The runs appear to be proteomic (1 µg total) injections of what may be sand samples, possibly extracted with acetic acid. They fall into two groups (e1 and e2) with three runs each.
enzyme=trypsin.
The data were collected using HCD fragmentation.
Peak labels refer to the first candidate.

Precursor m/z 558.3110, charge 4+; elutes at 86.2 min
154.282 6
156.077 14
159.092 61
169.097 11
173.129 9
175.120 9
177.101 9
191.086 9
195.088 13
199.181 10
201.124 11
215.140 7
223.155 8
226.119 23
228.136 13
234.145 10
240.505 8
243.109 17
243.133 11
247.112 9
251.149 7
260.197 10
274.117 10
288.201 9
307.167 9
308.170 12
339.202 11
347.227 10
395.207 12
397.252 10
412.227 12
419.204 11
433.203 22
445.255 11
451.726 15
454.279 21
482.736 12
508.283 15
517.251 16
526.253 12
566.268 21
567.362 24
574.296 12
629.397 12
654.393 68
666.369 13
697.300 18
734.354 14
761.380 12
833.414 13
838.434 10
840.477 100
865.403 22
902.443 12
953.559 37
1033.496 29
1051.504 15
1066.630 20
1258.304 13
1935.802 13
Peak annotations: 260.197 [y2]; 397.252 [y3]; 454.279 [y4]; 567.362 [y5]; 654.393 [y6]; 840.477 [y7]; 953.559 [y8]; 1066.630 [y9]; 697.300 [b7]; 865.403 [b9]; 433.203 [b9²⁺]; 482.736 [b10²⁺]; 1051.504 [b11]; 526.253 [b11²⁺]; 412.227 [y7-NH3²⁺]; 1033.496 [b11-H2O]; 517.251 [b11-H2O²⁺]; 191.086 [a2]; 169.097 [internal PA]; 173.129 [internal SL-CO]; 195.088 [internal GH]; 201.124 [internal SL]; 223.155 [internal HL-CO]; 228.136 [internal LN]; 251.149 [internal HL]; 274.117 [internal WS]; 308.170 [internal GHL]; 395.207 [internal SLGH]; 159.092 [immonium W]
Suggested sequence: MSGGHLNPAVSLLLWSLGHLK [0.99]
Modifications: none
Formula: C102H164N28O26S
Theoretical neutral mass: 2229.2092 Da
Explained intensity: 63%
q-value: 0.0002
Measured neutral mass: 2229.215 Da
Order not fixed by the main ion series: M1-N7, P8-A9, L20-K21